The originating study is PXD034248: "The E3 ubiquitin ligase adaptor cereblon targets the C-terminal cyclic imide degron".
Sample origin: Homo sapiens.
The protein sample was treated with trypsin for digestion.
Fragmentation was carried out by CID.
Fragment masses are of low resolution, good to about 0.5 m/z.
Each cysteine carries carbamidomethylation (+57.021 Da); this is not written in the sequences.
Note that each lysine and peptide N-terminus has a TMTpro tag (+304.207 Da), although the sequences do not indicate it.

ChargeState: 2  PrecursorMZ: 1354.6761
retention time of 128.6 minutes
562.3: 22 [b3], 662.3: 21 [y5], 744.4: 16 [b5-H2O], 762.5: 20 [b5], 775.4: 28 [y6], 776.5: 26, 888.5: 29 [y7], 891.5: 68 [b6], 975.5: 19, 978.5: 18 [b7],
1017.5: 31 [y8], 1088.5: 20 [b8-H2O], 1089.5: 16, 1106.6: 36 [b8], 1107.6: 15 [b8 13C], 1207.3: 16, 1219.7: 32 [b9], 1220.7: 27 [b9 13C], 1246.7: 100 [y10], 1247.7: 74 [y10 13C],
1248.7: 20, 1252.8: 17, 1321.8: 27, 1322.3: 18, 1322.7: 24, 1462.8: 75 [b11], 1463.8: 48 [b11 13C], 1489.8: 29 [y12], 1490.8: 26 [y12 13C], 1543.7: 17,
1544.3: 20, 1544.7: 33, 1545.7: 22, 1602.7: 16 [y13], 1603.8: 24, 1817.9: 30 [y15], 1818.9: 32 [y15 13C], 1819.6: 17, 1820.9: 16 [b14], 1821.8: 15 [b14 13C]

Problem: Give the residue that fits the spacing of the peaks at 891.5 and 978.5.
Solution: A difference of 87.0 is observed; it matches serine (S), residue mass 87.0.

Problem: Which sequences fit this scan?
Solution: DAASLESQLQDTQELLQEETR
Estimated confidence: 0.99